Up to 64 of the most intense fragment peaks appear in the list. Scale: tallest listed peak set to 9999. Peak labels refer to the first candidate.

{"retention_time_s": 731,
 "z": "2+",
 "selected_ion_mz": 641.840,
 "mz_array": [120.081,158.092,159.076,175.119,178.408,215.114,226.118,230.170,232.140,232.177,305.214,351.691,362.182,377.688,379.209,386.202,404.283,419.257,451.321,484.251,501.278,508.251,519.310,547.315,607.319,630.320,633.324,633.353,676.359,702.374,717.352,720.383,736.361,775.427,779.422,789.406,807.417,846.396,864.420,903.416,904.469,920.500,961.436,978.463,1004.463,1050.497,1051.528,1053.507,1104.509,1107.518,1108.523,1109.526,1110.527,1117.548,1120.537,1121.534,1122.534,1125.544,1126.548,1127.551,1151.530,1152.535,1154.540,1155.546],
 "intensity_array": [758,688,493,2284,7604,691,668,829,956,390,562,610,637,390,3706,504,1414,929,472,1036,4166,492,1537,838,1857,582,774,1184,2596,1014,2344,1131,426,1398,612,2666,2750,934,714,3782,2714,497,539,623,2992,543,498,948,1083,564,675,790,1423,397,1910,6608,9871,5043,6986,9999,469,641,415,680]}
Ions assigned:
- 120.081: immonium F
- 158.092: y1-NH3
- 175.119: y1
- 215.114: y2-NH3
- 232.140: y2
- 305.214: cleaved tag
- 362.182: y3-NH3
- 379.209: y3
- 419.257: b1
- 508.251: y4
- 547.315: b2
- 607.319: y5
- 633.324: precursor-NH3(2+)
- 676.359: b3
- 736.361: y6
- 775.427: b4
- 864.420: y7
- 904.469: b5
- 1051.528: b6
Interpretation: [TMTpro]-NQEVEFGR
Match confidence: 99%
Alternatives: none
Modifications: a TMTpro tag on the N-terminus; Monoisotopic mass: 1281.6638 Da; Cleavages seen: 7 of 7; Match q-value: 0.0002; Neutral mass: 1281.665 Da

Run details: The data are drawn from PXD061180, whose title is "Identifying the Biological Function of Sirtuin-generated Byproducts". Sample from Homo sapiens. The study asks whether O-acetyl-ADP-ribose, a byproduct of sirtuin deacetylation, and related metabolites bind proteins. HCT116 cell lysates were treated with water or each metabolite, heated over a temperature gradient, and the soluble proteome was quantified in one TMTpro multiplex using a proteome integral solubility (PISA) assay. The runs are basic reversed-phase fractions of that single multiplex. The sample: strain: HCT116; material: cell lysate; extract: soluble fraction after 48-58 °C heat gradient; multiplexed treatments: water control, O-acetyl-ADP-ribose, ADP-ribose, nicotinamide, NAD, AMP (1 mM each). The digest was prepared with trypsin. Run on Orbitrap Fusion Lumos, fragmented with HCD.